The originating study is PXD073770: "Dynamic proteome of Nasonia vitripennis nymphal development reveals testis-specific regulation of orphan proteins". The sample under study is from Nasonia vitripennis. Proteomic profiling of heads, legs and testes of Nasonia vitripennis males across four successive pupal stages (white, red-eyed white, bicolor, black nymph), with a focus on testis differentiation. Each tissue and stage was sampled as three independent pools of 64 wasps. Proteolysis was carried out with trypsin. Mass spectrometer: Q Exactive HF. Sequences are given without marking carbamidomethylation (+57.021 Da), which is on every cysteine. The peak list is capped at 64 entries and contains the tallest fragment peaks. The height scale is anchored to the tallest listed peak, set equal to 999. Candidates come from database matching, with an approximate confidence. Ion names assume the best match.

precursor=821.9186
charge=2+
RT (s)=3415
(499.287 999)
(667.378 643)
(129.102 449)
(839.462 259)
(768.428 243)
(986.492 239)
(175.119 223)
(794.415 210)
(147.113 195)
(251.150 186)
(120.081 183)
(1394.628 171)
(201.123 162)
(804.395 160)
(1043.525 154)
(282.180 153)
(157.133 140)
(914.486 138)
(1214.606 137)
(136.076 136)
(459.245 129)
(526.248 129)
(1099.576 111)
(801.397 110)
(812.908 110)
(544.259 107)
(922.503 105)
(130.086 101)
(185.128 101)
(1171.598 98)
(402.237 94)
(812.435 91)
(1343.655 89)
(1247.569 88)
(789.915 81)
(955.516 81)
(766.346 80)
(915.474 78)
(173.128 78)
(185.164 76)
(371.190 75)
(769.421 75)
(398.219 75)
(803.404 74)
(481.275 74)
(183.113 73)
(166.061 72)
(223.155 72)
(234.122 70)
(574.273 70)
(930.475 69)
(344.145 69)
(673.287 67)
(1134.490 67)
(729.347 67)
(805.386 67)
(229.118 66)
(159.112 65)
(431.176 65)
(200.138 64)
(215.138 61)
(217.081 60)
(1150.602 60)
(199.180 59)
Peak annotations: y1+ +K = 147.113; y4+ +PSA = 402.237; y5+ +P = 499.287; y7+ +PA = 667.378; y8+ +T = 768.428; y9+ +A = 839.462; y10+ +M[+15.9949] = 986.492; y11+ +L = 1099.576; y12+ +D = 1214.606; y13+ +E = 1343.655; b2+ +IS = 201.123; b5+ +VED = 544.259; b7+ +LM[+15.9949] = 804.395; y1-H2O+ = 129.102; y1-NH3+ = 130.086; y2-H2O+ = 200.138; y5-H2O+ = 481.275; y10-CH4SO+ = 922.503; b2-H2O+ = 183.113; b3-H2O+ = 282.180; b5-H2O+ = 526.248; a2+ = 173.128; prec-H2O++ = 812.908; int VE = 229.118; int VED = 344.145; int SVED = 431.176
Peptide matches:
* ISVEDLM[+15.9949]ATPAPPSAK 99%
Modified residues: oxidation on M7
Elemental formula: C71H119N17O25S
Explained intensity: 57%
Taxon: Nasonia vitripennis
Observed mass: 1641.823 Da